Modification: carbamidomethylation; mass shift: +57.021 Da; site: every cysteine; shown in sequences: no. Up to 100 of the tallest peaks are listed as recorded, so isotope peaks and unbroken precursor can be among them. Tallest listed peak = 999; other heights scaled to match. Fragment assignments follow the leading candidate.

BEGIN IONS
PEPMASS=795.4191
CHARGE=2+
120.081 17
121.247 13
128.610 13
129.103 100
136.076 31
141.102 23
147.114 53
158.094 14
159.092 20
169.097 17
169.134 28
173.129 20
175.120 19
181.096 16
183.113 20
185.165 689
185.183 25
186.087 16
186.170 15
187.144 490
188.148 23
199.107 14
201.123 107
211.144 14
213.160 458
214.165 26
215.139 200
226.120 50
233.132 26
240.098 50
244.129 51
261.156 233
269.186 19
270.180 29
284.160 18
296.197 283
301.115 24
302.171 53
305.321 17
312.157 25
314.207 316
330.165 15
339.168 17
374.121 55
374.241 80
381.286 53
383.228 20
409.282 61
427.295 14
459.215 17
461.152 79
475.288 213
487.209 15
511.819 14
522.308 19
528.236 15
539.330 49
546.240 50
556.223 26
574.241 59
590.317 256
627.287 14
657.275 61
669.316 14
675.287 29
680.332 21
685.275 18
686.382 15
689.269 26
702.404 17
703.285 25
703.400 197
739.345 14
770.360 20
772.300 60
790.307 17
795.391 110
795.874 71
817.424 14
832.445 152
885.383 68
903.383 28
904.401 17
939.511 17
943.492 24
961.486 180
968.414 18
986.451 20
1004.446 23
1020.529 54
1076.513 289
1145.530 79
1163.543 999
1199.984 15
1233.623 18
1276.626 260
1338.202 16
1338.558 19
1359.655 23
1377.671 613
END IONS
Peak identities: 147.114 is y1 +K | 261.156 is y2 +N | 374.241 is y3 +I | 475.288 is y4 +T | 590.317 is y5 +D | 703.400 is y6 +I | 832.445 is y7 +E | 961.486 is y8 +E | 1076.513 is y9 +D | 1163.543 is y10 +S | 1276.626 is y11 +L | 1377.671 is y12 +T | 213.160 is b2 +LV | 314.207 is b3 +T | 427.295 is b4 +L | 129.103 is y1-18 | 244.129 is y2-17 | 686.382 is y6-17 | 1145.530 is y10-18 | 1359.655 is y12-18 | 680.332 is y12-18(2+) | 296.197 is b3-18 | 409.282 is b4-18 | 185.165 is a2 | 173.129 is int. VT-28 | 183.113 is int. VT-18 | 187.144 is int. TL-28 | 201.123 is int. VT | 215.139 is int. TL | 284.160 is int. TLS-18 | 302.171 is int. TLS | 312.157 is int. IDT-18 | 330.165 is int. IDT | 374.121 is int. DEE | 461.152 is int. SDEE | 186.170 is a2 iso1 | 188.148 is int. TL-28 iso1 | 214.165 is b2 iso1
ID: LVTLSDEEIDTINK
Confidence: high, 99%
Chemical formula: C68H116N16O27; Calculated mass: 1588.8196 Da; Mass error: +2.6 ppm; Cleavages seen: 12 of 13; Precursor neutral mass: 1588.824 Da; Residues whose order the peaks leave open: L1-V2

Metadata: organism=Verticillium dahliae JR2. Conditions of this sample: strain: JR2; material: mycelium; medium: potato dextrose medium; time: 72 h growth; extract: GFP-Trap affinity pull-down. Proteins were proteolysed with trypsin. MS used: Q Exactive HF. Multiply charged fragments may be listed at their singly charged m/z, since the data were charge-deconvoluted.